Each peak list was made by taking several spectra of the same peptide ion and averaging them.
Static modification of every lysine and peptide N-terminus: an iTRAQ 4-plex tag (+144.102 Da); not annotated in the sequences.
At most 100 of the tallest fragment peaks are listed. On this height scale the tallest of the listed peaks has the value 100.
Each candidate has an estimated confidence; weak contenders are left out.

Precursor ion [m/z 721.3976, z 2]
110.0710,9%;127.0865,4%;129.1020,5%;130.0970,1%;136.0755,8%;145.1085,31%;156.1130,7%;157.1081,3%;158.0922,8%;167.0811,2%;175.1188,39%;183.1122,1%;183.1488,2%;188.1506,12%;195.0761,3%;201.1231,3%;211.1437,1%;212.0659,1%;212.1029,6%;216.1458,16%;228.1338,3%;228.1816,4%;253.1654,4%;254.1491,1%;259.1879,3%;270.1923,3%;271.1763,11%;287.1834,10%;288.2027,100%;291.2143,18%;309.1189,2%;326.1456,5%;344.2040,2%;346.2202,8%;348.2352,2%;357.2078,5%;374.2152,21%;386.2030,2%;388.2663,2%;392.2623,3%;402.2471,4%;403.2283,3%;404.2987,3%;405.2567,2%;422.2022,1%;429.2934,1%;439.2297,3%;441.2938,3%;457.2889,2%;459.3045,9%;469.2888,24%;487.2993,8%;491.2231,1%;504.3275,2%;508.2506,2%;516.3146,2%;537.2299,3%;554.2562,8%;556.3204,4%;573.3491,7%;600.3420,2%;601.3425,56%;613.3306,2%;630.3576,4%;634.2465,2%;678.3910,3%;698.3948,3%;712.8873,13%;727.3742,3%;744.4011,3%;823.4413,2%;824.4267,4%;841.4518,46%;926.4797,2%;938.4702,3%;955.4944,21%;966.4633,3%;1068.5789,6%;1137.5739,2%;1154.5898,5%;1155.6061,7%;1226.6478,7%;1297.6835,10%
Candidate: AASLNPNNLDIR
Confidence in the match: confident
From protein: Peptidyl-prolyl cis-trans isomerase FKBP35 (FKBP35, Q8I4V8) | Species: Plasmodium falciparum | Residues the ladder does not order: none
Fragment ions: 175.1188: y1; 288.2027: y2; 403.2283: y3; 516.3146: y4; 630.3576: y5; 744.4011: y6; 841.4518: y7; 955.4944: y8; 1068.5789: y9; 1155.6061: y10; 1226.6478: y11; 216.1458: b1; 287.1834: b2; 374.2152: b3; 487.2993: b4; 601.3425: b5; 698.3948: b6; 926.4797: b8; 1154.5898: b10; 157.1081: y1-H2O; 158.0922: y1-NH3; 270.1923: y2-H2O; 271.1763: y2-NH3; 386.2030: y3-NH3; 613.3306: y5-NH3; 727.3742: y6-NH3; 823.4413: y7-H2O; 824.4267: y7-NH3; 938.4702: y8-NH3; 469.2888: b4-H2O; 1137.5739: b10-NH3; 188.1506: a1; 259.1879: a2; 346.2202: a3; 459.3045: a4; 573.3491: a5; 712.8873: precursor-NH3^2+; 183.1122: internal SL-H2O; 201.1231: internal SL; 212.1029: internal NP; 228.1338: internal LN; 326.1456: internal NPN; 439.2297: internal LNPN; 554.2562: internal PNNLD; 145.1085: intact tag

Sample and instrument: Species sampled: Plasmodium falciparum. Fragmented using HCD.